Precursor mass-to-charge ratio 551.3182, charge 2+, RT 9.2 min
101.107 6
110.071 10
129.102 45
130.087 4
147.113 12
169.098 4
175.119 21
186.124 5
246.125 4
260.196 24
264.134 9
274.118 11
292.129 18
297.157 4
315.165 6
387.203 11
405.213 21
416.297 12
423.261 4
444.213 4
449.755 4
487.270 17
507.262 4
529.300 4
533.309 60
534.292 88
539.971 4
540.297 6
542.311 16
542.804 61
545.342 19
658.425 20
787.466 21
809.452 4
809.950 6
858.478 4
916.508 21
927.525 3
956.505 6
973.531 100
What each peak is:
mz,ion
973.531,y8
542.804,precursor-NH3 2+
787.466,y6
175.119,y1
916.508,y7
658.425,y5
545.342,y4
487.270,y8 2+
542.311,precursor-H2O 2+
416.297,y3
315.165,b3
101.107,a1
956.505,y8-NH3
186.124,b2
169.098,b2-NH3
449.755,y7-H2O 2+
297.157,b3-H2O
444.213,b4
927.525,b8
Suggested sequence: KGEEIEKIR
Match probability: 99%
Mods: none
Molecular formula: C47H84N14O16
Monoisotopic mass: 1100.6190 Da
Mass error: +2.6 ppm
Explained intensity: 50%
Cleavages seen: 7 of 8
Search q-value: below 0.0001
Source protein: Small ribosomal subunit protein uS3 (rpsC, B2UMT3)
Position in protein: 80-88
Measured neutral mass: 1100.622 Da
Order not fixed by the main ion series: K7-I8

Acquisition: Sample origin: Akkermansia muciniphila ATCC BAA-835. Recorded for this sample: strain: MucT (ATCC BAA-835); material: cells; medium: basal medium; treatment: vehicle control; time: 12 h. The peptides come from proteins digested with trypsin. Instrument: Orbitrap Exploris 480; fragmentation: HCD.